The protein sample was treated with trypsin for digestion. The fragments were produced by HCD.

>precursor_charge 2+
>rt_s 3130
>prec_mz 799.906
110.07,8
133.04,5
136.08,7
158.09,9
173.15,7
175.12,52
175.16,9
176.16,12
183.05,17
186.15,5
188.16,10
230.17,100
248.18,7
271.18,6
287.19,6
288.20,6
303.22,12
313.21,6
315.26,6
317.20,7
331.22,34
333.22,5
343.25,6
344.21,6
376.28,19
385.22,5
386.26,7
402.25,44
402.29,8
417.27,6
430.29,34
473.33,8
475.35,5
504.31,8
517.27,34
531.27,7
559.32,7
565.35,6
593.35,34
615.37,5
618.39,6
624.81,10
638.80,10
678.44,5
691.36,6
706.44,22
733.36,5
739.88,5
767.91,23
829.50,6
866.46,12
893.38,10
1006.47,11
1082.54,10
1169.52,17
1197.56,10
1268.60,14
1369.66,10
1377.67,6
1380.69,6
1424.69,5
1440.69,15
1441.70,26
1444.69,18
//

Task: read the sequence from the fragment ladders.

The 2+ precursor at m/z 799.906 corresponds to a neutral mass of 1597.797 Da.

y-ion ladder, read starting at the C-terminus, from H2O plus a proton (19.018):
y1 175.12: +156.10 = R
y2 288.20: +113.08 = L/I
y3 402.25: +114.05 = N
y4 517.27: +115.02 = D
y(n) 893.38: +376.11 = an unassigned stretch
y(n) 1006.47: +113.09 = L/I
y(n) 1169.52: +163.05 = Y
y(n) 1268.60: +99.08 = V
End of the y ladder to MH+: 330.20 = T with the terminal +229.16

From the N-terminus, the b series, with one proton (1.007) as its origin:
b1 331.22: +330.21 = T with the terminal +229.16
b2 430.29: +99.07 = V
b3 593.35: +163.06 = Y
b4 706.44: +113.09 = L/I
b5 866.46: +160.02 = C(+57.02)
b7 1082.54: +216.08 = maybe D + T, or E + S; order not shown
b8 1197.56: +115.02 = D
b10 1424.69: +227.13 = maybe A + R, or L/I + N, or Q + V; order not shown
The last b ion falls 156.10 short of MH+ minus water, which corresponds to R

Partial sequence: [+229.1629]-TVYLC[+57.0215][216.08 Da]DNLR. L = Leu or Ile.

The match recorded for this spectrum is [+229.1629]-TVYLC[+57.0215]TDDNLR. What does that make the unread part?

TD weighs 216.075, for the gap of 216.08.
The whole peptide comes to 1597.797 Da, against 1597.797 measured.

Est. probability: 0.99
Fragment annotation:
* 133.04 = imm(C(cam))
* 136.08 = imm(Y)
* 158.09 = y1-NH3
* 175.12 = y1
* 230.17 = whole tag
* 271.18 = y2-NH3
* 288.20 = y2
* 303.22 = a1
* 331.22 = b1
* 385.22 = y3-NH3
* 402.25 = y3
* 402.29 = a2
* 430.29 = b2
* 517.27 = y4
* 565.35 = a3
* 593.35 = b3
* 678.44 = a4
* 706.44 = b4
* 866.46 = b5
* 893.38 = y7
* 1006.47 = y8
* 1082.54 = b7
* 1169.52 = y9
* 1197.56 = b8
* 1268.60 = y10
* 1424.69 = b10